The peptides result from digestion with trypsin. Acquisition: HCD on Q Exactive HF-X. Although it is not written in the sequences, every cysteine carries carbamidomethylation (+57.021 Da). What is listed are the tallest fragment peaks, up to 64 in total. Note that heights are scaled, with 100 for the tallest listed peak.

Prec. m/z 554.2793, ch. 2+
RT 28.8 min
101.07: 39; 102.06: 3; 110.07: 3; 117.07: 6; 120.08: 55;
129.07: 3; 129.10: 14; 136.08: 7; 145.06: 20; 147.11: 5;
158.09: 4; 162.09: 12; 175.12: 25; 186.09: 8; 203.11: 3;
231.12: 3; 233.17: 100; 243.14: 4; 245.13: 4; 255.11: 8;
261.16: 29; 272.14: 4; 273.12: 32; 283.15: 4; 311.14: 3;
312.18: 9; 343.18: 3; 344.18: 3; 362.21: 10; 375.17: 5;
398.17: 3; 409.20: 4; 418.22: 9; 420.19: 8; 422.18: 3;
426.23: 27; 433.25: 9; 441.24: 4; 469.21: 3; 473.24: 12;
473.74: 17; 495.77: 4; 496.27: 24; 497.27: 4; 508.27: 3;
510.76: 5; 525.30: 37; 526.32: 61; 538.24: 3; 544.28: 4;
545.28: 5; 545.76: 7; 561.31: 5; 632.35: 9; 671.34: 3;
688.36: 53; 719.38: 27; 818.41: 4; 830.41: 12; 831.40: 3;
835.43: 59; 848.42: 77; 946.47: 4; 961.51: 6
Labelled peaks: Q immonium = 101.07; H immonium = 110.07; a2 = 117.07; F immonium = 120.08; Y immonium = 136.08; b2 = 145.06; y1-17 = 158.09; y1 = 175.12; int. GQ = 186.09; a3 = 245.13; b3-18 = 255.11; b3 = 273.12; int. FY-28 = 283.15; int. FY = 311.14; y2 = 312.18; y3-17 = 409.20; y6^2 = 418.22; b4 = 420.19; y3 = 426.23; y7-17^2 = 473.74; y4-17 = 508.27; y8^2 = 510.76; y4 = 525.30; p-18^2 = 545.28; p-17^2 = 545.76; y5-17 = 671.34; y5 = 688.36; y6-17 = 818.41; y6 = 835.43; y7-17 = 946.47
Assignment: SGQFYVNHR (very high)
Modifications: none | Chemical formula: C49H70N16O14 | Theoretical neutral mass: 1106.5257 Da | Precursor error: +16.5 ppm | Intensity explained: 50% | Cleavages seen: 8 of 8 | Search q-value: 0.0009 | Source protein: Small ribosomal subunit protein uS2 (rpsB, A0A1D2K665) | Protein positions: 87-95 | Observed mass: 1106.544 Da
Probably co-isolated: FIESAQATNK, 2+, precursor 554.79. Ions: y1 = 147.11; b2 = 261.16; y3 = 362.21; y4 = 433.25; y5 = 561.31; y6 = 632.35; y7 = 719.38; b8 = 848.42; y9 = 961.51